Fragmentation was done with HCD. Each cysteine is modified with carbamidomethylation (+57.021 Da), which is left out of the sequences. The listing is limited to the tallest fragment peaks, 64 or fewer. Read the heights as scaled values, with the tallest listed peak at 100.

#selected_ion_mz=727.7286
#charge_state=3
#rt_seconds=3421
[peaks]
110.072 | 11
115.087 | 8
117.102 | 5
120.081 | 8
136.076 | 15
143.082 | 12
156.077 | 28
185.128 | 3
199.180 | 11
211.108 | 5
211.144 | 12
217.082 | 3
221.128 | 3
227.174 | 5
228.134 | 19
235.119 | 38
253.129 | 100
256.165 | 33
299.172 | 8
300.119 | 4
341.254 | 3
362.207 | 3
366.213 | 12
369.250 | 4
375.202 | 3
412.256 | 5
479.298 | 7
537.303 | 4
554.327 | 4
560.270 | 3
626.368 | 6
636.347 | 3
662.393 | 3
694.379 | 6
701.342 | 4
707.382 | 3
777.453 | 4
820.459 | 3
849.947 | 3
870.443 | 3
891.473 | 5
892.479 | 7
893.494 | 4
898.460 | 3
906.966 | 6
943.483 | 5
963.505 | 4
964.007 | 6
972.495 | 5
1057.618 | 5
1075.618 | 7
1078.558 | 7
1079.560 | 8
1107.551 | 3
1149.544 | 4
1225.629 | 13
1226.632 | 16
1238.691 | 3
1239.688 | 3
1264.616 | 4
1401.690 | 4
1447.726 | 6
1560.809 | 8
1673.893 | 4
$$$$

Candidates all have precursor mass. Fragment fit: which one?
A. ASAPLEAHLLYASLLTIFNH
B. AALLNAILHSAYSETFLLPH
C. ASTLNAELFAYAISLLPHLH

Candidate B. A count of matched b and y ions gives 1 for A, 18 for B and 1 for C.

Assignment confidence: near certain
Fragment matches:
mz,ion
156.08,y1
253.13,y2
366.21,y3
479.30,y4
626.37,y5
943.48,y8
1264.62,y11
1401.69,y12
701.34,y12++
849.95,y15++
906.97,y16++
963.51,y17++
143.08,b2
256.17,b3
369.25,b4
554.33,b6
1075.62,b11
1238.69,b12
235.12,y2-H2O
898.46,y16-NH3++
537.30,b6-NH3
1057.62,b11-H2O
115.09,a2
341.25,a4
185.13,AL internal
199.18,LL-CO internal
211.14,LP internal
217.08,SE internal
227.17,LL internal
228.13,LN internal
299.17,LNA internal
362.21,TFL internal
412.26,ALLN internal
110.07,imm H
120.08,imm F
136.08,imm Y
964.01,y17++ iso1
1239.69,b12 iso1